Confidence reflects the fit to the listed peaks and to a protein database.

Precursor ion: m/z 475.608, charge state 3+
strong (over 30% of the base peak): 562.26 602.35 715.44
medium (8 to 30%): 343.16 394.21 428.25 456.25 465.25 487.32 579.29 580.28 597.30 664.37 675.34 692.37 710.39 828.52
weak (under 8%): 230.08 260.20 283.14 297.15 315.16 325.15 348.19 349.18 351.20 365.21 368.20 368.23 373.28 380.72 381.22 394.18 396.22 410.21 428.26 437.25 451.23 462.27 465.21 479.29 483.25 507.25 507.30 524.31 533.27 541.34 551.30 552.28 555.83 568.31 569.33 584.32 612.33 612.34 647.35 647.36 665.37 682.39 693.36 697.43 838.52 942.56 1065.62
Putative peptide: EGKPANIIDNILK - high
Mods: none
Elemental formula: C63H109N17O20
Calculated monoisotopic mass: 1423.8035 Da
Matched intensity: 69%
Bonds covered: 9 of 12
Source protein: Elongation factor Ts (tsf, A0A3M7L7Q4)
Position in protein: 215-227
Precursor neutral mass: 1423.802 Da
Peak annotations: 260.20 [y2] | 373.28 [y3] | 487.32 [y4] | 602.35 [y5] | 715.44 [y6] | 828.52 [y7] | 942.56 [y8] | 507.30 [y9 2+] | 555.83 [y10 2+] | 315.16 [b3] | 483.25 [b5] | 597.30 [b6] | 710.39 [b7] | 697.43 [y6-H2O] | 297.15 [b3-H2O] | 394.21 [b4-H2O] | 465.25 [b5-H2O] | 579.29 [b6-H2O] | 580.28 [b6-NH3] | 692.37 [b7-H2O] | 693.36 [b7-NH3] | 682.39 [a7] | 230.08 [int DN] | 343.16 [int IDN] | 396.22 [int PANI] | 456.25 [int NIID]

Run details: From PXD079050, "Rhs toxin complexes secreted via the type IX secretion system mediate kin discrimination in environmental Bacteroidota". The origin of the sample is Chryseobacterium nematophagum. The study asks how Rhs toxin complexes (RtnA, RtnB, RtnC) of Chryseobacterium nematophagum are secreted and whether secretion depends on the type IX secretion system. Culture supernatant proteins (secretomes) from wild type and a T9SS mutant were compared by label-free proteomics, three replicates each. The sample: material: culture supernatant (secreted proteins); time: overnight culture; extract: TCA precipitation. The protease here was trypsin. The experiment used timsTOF HT as its mass spectrometer.